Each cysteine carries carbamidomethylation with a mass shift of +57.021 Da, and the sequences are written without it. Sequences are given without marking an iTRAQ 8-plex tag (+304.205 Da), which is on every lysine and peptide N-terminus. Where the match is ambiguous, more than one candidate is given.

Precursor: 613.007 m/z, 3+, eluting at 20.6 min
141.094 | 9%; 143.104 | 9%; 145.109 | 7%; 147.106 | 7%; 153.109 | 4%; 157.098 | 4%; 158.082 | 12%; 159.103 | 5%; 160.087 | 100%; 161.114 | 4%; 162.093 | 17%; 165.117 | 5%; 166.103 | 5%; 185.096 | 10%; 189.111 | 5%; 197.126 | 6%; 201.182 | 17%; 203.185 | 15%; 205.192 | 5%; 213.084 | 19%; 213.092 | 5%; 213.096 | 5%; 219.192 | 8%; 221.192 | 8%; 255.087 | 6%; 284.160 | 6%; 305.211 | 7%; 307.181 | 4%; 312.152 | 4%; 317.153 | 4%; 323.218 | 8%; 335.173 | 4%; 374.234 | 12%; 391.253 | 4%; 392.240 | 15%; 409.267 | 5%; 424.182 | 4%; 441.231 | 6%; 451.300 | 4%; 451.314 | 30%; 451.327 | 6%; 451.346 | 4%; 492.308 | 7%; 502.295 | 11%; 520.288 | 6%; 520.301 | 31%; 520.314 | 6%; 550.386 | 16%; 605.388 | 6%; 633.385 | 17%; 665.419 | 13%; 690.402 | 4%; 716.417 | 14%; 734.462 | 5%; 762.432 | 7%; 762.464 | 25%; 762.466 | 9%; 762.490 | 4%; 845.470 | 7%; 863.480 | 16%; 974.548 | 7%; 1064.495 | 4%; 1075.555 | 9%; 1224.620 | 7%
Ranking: {"SQITEPDPDVK": "99%"}
Modified residues: only the fixed ones
Molecular formula: C66[13C]14H133N19[15N]2O27
Monoisotopic mass: 1836.0090 Da
Protein match: Protein IMPACT (Impact, O55091)
Protein positions: 117-127
Taxon: Mus musculus
Precursor neutral mass: 1835.999 Da
Order taken from the database: T4-E5, P6-D7
Matched peaks:
141.094 | 9% "none"; 143.104 | 9% "none"; 145.109 | 7% "none"; 147.106 | 7% "none"; 153.109 | 4% "none"; 157.098 | 4% "none"; 158.082 | 12% "none"; 159.103 | 5% "none"; 160.087 | 100% "none"; 161.114 | 4% "none"; 162.093 | 17% "none"; 165.117 | 5% "none"; 166.103 | 5% "none"; 185.096 | 10% "none"; 189.111 | 5% "none"; 197.126 | 6% "none"; 201.182 | 17% "none"; 203.185 | 15% "none"; 205.192 | 5% "none"; 213.084 | 19% "none"; 213.092 | 5% "none"; 213.096 | 5% "none"; 219.192 | 8% "none"; 221.192 | 8% "none"; 255.087 | 6% "none"; 284.160 | 6% "none"; 305.211 | 7% "tag ion"; 307.181 | 4% "none"; 312.152 | 4% "none"; 317.153 | 4% "none"; 323.218 | 8% "none"; 335.173 | 4% "none"; 374.234 | 12% "none"; 391.253 | 4% "none"; 392.240 | 15% "b1"; 409.267 | 5% "none"; 424.182 | 4% "none"; 441.231 | 6% "int(ITEP)"; 451.300 | 4% "none"; 451.314 | 30% "y1"; 451.327 | 6% "none"; 451.346 | 4% "none"; 492.308 | 7% "a2"; 502.295 | 11% "b2-H2O"; 520.288 | 6% "none"; 520.301 | 31% "b2"; 520.314 | 6% "none"; 550.386 | 16% "y2"; 605.388 | 6% "a3"; 633.385 | 17% "b3"; 665.419 | 13% "y3"; 690.402 | 4% "none"; 716.417 | 14% "b4-H2O"; 734.462 | 5% "none"; 762.432 | 7% "none"; 762.464 | 25% "none"; 762.466 | 9% "y4"; 762.490 | 4% "none"; 845.470 | 7% "b5-H2O"; 863.480 | 16% "b5"; 974.548 | 7% "y6"; 1064.495 | 4% "none"; 1075.555 | 9% "b7"; 1224.620 | 7% "none"

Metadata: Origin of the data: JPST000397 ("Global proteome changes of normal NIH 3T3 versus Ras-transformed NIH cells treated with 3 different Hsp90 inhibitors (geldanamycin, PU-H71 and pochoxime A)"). The sample was taken from Mus musculus. Sample conditions: material: cultured fibroblast cells; time: 24 h treatment; medium: DMEM with 10% fetal bovine serum; mixed in run: normal NIH-3T3 and Ras-transformed NIH-3T3 cells treated with vehicle (DMSO), geldanamycin, PU-H71 or pochoxime A. Protein digestion was performed with trypsin. The data come from TripleTOF 5600.